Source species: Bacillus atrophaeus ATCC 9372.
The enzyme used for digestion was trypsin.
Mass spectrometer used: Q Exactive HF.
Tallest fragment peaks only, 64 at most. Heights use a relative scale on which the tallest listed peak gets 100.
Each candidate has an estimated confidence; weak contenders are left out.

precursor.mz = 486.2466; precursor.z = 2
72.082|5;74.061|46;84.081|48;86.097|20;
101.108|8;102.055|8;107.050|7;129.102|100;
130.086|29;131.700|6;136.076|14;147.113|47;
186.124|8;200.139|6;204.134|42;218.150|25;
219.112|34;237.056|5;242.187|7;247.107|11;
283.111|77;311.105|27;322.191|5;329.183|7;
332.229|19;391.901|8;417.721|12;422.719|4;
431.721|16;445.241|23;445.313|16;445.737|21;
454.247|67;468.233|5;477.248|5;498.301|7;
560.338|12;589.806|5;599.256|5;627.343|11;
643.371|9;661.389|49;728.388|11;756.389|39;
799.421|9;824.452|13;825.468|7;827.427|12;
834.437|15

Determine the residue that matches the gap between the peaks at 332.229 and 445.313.
Gap of 113.084 observed, consistent with residue mass 113.084 for leucine or isoleucine (L/I).

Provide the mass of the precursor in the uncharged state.
The neutral mass is 970.479 Da, from (m/z − 1.00728) × 2.

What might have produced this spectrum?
{"M(+15.99)YTDLKGK": 0.99}

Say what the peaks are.
y1-H2O+ at 129.102 | a2+ at 283.111 | parent-CH4SO++ at 454.247 | y6+ at 661.389 | immonium K-NH3 at 84.081 | y1+ at 147.113 | immonium T at 74.061 | y2+ at 204.134 | y1-NH3+ at 130.086 | b2+ at 311.105 | immonium L/I at 86.097 | y3+ at 332.229 | y4+ at 445.313 | immonium Y at 136.076 | y7+ at 824.452 | y5+ at 560.338 | b2-CH4SO+ at 247.107 | y6-H2O+ at 643.371 | y2-H2O+ at 186.124 | immonium K at 101.108 | y6-H2O++ at 322.191

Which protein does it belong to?
Glucose-1-dehydrogenase (BATR1942_20675, A0ABM5M4J9), residues 1 to 8.

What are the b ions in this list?
b2.

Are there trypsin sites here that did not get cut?
It contains 1, located after K6.

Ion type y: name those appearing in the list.
y1, y2, y3, y4, y5, y6 and y7.